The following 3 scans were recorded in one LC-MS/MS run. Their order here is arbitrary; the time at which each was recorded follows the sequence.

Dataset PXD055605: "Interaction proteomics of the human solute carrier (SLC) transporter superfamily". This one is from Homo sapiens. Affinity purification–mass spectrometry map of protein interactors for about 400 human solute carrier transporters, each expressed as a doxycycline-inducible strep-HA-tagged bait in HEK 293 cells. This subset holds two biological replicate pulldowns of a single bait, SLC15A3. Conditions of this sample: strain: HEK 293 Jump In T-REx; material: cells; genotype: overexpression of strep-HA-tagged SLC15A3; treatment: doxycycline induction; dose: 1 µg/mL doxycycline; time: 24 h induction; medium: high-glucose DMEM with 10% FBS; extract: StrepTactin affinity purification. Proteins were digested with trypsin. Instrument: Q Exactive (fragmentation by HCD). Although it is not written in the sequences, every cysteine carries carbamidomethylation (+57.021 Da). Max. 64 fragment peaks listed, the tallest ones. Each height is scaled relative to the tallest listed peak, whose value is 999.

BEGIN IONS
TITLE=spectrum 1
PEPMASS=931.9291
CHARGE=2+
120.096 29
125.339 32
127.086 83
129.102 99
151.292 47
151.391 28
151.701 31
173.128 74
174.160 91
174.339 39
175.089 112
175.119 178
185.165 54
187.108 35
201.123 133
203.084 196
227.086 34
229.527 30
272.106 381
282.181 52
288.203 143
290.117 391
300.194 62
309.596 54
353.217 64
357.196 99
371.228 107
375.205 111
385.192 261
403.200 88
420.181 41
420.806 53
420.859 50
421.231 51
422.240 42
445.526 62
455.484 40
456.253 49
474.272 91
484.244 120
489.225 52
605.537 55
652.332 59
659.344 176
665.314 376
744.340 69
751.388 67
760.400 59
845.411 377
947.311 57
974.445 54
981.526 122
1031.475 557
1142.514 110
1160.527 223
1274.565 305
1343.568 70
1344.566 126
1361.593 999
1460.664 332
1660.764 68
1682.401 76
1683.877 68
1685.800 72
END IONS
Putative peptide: AMSLVSNEGEGEQNEIR (prob. 0.99)
Annotated peaks:
173.128,SL-CO internal
175.089,a(2)
175.119,y(1)
187.108,VS internal
201.123,SL internal
203.084,b(2)
272.106,b(3)-H2O
282.181,SLV-H2O internal
288.203,y(2)
290.117,b(3)
300.194,SLV internal
375.205,a(4)
385.192,b(4)-H2O
403.200,b(4)
659.344,y(5)
845.411,y(7)
974.445,y(8)
1031.475,y(9)
1142.514,y(10)-H2O
1160.527,y(10)
1274.565,y(11)
1343.568,y(12)-H2O
1344.566,y(12)-NH3
1361.593,y(12)
1460.664,y(13)
1660.764,y(15)
Eluted at 65.0 min

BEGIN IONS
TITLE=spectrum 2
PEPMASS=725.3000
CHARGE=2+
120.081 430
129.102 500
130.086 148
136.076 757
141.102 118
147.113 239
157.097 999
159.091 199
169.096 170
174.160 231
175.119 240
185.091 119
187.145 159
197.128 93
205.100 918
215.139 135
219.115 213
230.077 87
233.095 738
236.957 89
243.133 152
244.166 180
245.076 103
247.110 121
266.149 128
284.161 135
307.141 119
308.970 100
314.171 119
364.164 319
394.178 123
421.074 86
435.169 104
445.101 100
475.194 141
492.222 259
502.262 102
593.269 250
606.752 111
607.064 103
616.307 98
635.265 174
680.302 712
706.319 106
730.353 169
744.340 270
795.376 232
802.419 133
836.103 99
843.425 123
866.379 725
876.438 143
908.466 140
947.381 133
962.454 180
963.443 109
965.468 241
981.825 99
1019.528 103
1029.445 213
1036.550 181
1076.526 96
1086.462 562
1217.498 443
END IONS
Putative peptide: TMMGYWSTQGCK (prob. 0.99)
Annotated peaks:
129.102,y(1)-H2O
130.086,y(1)-NH3
136.076,Imm-Y
147.113,y(1)
159.091,Imm-W
205.100,a(2)
233.095,b(2)
307.141,y(2)
364.164,y(3)
475.194,y(4)-NH3
492.222,y(4)
593.269,y(5)
680.302,y(6)
866.379,y(7)
1029.445,y(8)
1086.462,y(9)
1217.498,y(10)
Eluted at 75.8 min

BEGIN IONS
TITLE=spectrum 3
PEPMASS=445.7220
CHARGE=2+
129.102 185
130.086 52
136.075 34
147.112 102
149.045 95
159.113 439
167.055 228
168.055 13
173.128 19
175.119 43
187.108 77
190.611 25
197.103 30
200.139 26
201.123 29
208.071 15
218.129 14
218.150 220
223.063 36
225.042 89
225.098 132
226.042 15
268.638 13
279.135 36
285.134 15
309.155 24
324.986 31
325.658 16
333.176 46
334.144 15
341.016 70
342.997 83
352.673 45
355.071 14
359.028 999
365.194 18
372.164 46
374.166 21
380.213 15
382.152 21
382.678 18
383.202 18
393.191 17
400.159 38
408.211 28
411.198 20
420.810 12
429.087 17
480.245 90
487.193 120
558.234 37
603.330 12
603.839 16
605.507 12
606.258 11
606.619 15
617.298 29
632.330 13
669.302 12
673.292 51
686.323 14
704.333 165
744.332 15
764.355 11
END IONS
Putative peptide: SVSHFDAK (prob. 0.99)
Annotated peaks:
129.102,y(1)-H2O
130.086,y(1)-NH3
147.112,y(1)
159.113,a(2)
187.108,b(2)
200.139,y(2)-H2O
201.123,y(2)-NH3
218.150,y(2)
309.155,y(5)++
333.176,y(3)
352.673,y(6)++
372.164,SHF internal
383.202,a(4)
393.191,b(4)-H2O
400.159,HFD internal
411.198,b(4)
480.245,y(4)
487.193,SHFD internal
617.298,y(5)
673.292,b(6)
686.323,y(6)-H2O
704.333,y(6)
744.332,b(7)
Eluted at 23.3 min